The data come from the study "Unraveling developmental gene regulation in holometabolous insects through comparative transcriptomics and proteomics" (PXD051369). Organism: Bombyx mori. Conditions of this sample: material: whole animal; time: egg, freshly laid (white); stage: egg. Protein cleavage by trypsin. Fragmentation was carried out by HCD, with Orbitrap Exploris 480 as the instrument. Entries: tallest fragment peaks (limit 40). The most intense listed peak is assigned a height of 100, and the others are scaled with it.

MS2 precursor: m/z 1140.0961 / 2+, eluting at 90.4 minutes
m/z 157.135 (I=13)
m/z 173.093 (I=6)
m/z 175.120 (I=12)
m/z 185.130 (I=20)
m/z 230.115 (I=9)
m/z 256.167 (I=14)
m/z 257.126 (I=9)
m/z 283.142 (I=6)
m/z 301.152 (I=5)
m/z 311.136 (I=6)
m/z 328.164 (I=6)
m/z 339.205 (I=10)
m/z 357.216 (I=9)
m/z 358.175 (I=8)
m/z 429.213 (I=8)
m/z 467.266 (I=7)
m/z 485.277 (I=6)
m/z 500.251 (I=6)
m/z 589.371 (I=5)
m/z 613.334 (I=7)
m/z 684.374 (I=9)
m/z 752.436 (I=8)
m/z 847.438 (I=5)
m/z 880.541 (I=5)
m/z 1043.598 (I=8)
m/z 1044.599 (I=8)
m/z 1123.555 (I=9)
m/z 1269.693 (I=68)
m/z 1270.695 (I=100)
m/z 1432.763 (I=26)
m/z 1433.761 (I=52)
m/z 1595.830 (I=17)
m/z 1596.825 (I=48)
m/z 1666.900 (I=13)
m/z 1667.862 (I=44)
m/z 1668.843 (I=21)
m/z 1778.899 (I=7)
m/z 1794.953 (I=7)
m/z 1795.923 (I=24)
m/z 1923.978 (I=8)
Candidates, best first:
1. ALATQQAYYPEYKYTSILR 99%
PTMs: none; Molecular formula: C106H159N25O31; Mass error: +6.3 ppm; Explained intensity: 59%; Backbone bonds with an ion: 13 of 18; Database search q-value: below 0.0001; Observed mass: 2278.178 Da; Order not fixed by the main ion series: A1-L2, P10-E11, T15-L18
Interpreted peaks:
m/z 157.135 (I=13) a(2)
m/z 173.093 (I=6) n/a
m/z 175.120 (I=12) y(1)
m/z 185.130 (I=20) b(2)
m/z 230.115 (I=9) n/a
m/z 256.167 (I=14) b(3)
m/z 257.126 (I=9) n/a
m/z 283.142 (I=6) internal-ATQ-H2O
m/z 301.152 (I=5) internal-ATQ
m/z 311.136 (I=6) n/a
m/z 328.164 (I=6) internal-QQA
m/z 339.205 (I=10) b(4)-H2O
m/z 357.216 (I=9) b(4)
m/z 358.175 (I=8) internal-TQQ
m/z 429.213 (I=8) internal-ATQQ
m/z 467.266 (I=7) b(5)-H2O
m/z 485.277 (I=6) b(5)
m/z 500.251 (I=6) n/a
m/z 589.371 (I=5) y(5)
m/z 613.334 (I=7) b(6)
m/z 684.374 (I=9) b(7)
m/z 752.436 (I=8) y(6)
m/z 847.438 (I=5) b(8)
m/z 880.541 (I=5) y(7)
m/z 1043.598 (I=8) y(8)
m/z 1044.599 (I=8) y(8) isotope
m/z 1123.555 (I=9) n/a
m/z 1269.693 (I=68) y(10)
m/z 1270.695 (I=100) y(10) isotope
m/z 1432.763 (I=26) y(11)
m/z 1433.761 (I=52) n/a
m/z 1595.830 (I=17) y(12)
m/z 1596.825 (I=48) n/a
m/z 1666.900 (I=13) n/a
m/z 1667.862 (I=44) n/a
m/z 1668.843 (I=21) n/a
m/z 1778.899 (I=7) n/a
m/z 1794.953 (I=7) n/a
m/z 1795.923 (I=24) n/a
m/z 1923.978 (I=8) n/a